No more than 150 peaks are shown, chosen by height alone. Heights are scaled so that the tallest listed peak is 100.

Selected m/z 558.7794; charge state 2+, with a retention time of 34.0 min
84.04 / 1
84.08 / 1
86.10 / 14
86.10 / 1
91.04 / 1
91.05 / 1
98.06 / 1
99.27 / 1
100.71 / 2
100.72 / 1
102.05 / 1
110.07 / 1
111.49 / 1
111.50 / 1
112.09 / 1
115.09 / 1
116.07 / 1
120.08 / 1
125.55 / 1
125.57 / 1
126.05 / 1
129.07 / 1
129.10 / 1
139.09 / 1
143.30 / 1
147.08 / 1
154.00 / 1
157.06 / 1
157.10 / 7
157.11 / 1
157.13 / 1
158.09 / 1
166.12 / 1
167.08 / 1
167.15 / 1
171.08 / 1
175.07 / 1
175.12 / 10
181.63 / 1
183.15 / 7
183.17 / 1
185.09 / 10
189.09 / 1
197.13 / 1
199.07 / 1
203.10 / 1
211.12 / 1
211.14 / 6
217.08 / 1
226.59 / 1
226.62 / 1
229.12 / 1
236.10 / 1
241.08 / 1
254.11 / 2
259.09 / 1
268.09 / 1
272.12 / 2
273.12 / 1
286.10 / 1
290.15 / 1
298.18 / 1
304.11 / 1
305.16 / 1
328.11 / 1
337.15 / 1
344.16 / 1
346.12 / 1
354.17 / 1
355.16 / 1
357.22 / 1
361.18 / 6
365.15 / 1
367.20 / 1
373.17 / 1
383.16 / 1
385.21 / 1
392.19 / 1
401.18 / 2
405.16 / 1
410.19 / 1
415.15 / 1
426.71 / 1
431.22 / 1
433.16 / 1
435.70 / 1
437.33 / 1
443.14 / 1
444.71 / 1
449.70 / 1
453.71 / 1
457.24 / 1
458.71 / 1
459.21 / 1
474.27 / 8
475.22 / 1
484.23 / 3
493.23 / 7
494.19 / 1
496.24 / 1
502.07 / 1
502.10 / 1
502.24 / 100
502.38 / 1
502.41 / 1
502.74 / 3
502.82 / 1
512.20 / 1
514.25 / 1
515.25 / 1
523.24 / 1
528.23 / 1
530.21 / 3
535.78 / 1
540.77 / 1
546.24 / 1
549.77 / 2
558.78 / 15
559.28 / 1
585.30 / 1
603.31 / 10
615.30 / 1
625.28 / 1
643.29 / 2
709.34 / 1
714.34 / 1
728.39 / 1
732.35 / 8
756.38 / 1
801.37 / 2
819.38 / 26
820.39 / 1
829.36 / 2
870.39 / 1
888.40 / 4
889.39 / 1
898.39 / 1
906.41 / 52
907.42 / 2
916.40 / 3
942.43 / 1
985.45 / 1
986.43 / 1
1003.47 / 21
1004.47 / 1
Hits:
#1 IPSSEEIADR | 99%
PTMs: none | Molecular formula: C46H77N13O19 | Monoisotopic mass: 1115.5459 Da | Error: -1.4 ppm | Cleavages seen: 9 of 9 | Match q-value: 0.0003
Annotated peaks: 84.04 is immonium E-H2O, 86.10 is immonium L/I, 102.05 is immonium E, 112.09 is immonium R-NH3, 147.08 is internal SS-CO, 157.06 is internal SS-H2O, 157.10 is internal PS-CO, 158.09 is y1-NH3, 167.08 is internal PS-H2O, 175.07 is internal SS, 175.12 is y1, 183.15 is a2, 185.09 is internal PS, 189.09 is internal SE-CO, 199.07 is internal SE-H2O, 211.14 is b2, 217.08 is internal SE, 241.08 is internal EE-H2O, 254.11 is internal PSS-H2O, 259.09 is internal EE, 272.12 is internal PSS, 273.12 is y2-NH3, 286.10 is internal SSE-H2O, 290.15 is y2, 298.18 is b3, 304.11 is internal SSE, 328.11 is internal SEE-H2O, 344.16 is y3-NH3, 346.12 is internal SEE, 361.18 is y3, 367.20 is b4-H2O, 385.21 is b4, 410.19 is y7²⁺, 433.16 is internal SSEE, 444.71 is y8-H2O²⁺, 453.71 is y8²⁺, 457.24 is y4-NH3, 459.21 is internal SEEI, 474.27 is y4, 493.23 is y9-H2O²⁺, 496.24 is b5-H2O, 502.24 is y9²⁺, 502.74 is y9²⁺ 13C, 514.25 is b5, 530.21 is internal PSSEE, 549.77 is p-H2O²⁺, 558.78 is p²⁺, 559.28 is p²⁺ 13C, 585.30 is y5-H2O, 603.31 is y5, 615.30 is a6, 625.28 is b6-H2O, 643.29 is b6, 714.34 is y6-H2O, 728.39 is a7, 732.35 is y6, 756.38 is b7, 801.37 is y7-H2O, 819.38 is y7, 820.39 is y7 13C, 888.40 is y8-H2O, 889.39 is y8-NH3, 906.41 is y8, 907.42 is y8 13C, 942.43 is b9, 985.45 is y9-H2O, 1003.47 is y9, 1004.47 is y9 13C

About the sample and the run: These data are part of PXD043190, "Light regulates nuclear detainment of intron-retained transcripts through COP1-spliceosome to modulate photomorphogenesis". Origin (species): Arabidopsis thaliana. Conditions of this sample: genotype: DCS2 overexpression (YFP tag); treatment: immunoprecipitation bait DCS2 (YFP tag). Digest: trypsin. Which instrument and fragmentation? Orbitrap Fusion and HCD.